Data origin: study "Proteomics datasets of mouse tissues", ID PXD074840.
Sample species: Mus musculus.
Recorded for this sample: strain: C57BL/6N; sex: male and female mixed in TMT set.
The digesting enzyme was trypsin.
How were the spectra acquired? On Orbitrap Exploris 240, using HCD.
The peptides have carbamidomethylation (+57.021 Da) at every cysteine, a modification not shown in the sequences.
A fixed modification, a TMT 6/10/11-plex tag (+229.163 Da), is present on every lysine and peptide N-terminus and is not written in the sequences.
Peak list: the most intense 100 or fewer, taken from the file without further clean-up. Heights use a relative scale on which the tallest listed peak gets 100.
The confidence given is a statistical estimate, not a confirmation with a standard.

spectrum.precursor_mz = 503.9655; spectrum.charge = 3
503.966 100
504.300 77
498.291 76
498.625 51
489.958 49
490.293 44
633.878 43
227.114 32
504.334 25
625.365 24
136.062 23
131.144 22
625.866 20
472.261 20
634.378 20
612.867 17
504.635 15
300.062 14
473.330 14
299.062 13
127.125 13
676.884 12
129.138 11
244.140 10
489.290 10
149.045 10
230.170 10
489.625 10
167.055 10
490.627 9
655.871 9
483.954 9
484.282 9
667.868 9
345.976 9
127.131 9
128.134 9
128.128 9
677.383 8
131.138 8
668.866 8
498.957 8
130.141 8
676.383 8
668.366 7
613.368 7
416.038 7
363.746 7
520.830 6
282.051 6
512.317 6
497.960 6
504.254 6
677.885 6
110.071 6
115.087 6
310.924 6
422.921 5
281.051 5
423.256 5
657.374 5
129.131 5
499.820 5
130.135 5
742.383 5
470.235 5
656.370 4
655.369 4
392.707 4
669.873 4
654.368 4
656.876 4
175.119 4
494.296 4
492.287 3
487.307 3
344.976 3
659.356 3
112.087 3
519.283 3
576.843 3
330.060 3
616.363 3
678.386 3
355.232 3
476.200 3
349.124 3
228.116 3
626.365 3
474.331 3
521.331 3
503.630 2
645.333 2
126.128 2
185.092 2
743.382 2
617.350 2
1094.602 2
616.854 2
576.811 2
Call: no confident match